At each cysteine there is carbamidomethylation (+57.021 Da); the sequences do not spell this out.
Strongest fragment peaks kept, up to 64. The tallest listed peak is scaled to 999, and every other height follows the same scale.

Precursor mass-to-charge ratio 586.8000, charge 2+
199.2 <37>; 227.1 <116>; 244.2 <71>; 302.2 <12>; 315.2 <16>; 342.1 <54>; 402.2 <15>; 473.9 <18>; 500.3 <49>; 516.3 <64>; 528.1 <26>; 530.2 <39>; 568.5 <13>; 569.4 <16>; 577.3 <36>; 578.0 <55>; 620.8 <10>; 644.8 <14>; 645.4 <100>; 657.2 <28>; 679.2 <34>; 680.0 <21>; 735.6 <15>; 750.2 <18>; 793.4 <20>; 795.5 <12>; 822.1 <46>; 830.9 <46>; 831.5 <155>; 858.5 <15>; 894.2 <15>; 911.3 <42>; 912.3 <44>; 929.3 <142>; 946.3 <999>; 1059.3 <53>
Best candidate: ILDWENSAPK - very high, 99%
PTMs: none
Formula: C53H81N13O17
Mass error: -1.6 ppm
Explained intensity: 83%
Bond coverage: 8 of 9
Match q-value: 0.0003
Residues whose order the peaks leave open: P9-K10
What each peak is:
199.2 <37> [a2+]; 227.1 <116> [b2+]; 244.2 <71> [y2+]; 302.2 <12> [n/a]; 315.2 <16> [y3+]; 342.1 <54> [b3+]; 402.2 <15> [y4+]; 473.9 <18> [n/a]; 500.3 <49> [a4+]; 516.3 <64> [y5+]; 528.1 <26> [b4+]; 530.2 <39> [y9++]; 568.5 <13> [n/a]; 569.4 <16> [n/a]; 577.3 <36> [n/a]; 578.0 <55> [n/a]; 620.8 <10> [n/a]; 644.8 <14> [n/a]; 645.4 <100> [y6+]; 657.2 <28> [b5+]; 679.2 <34> [n/a]; 680.0 <21> [n/a]; 735.6 <15> [n/a]; 750.2 <18> [n/a]; 793.4 <20> [n/a]; 795.5 <12> [n/a]; 822.1 <46> [n/a]; 830.9 <46> [n/a]; 831.5 <155> [y7+]; 858.5 <15> [n/a]; 894.2 <15> [n/a]; 911.3 <42> [b8-H2O+]; 912.3 <44> [b8-NH3+]; 929.3 <142> [b8+]; 946.3 <999> [y8+]; 1059.3 <53> [y9+]

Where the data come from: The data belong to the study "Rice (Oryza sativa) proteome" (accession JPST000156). Organism of origin: Oryza sativa. The sample: material: undifferentiated cultured cells; extract: tryptic digest; fraction: IEF fraction 1. Peptides were generated by digestion with trypsin. Acquired on LTQ Orbitrap. Fragment tolerance: 0.5 m/z.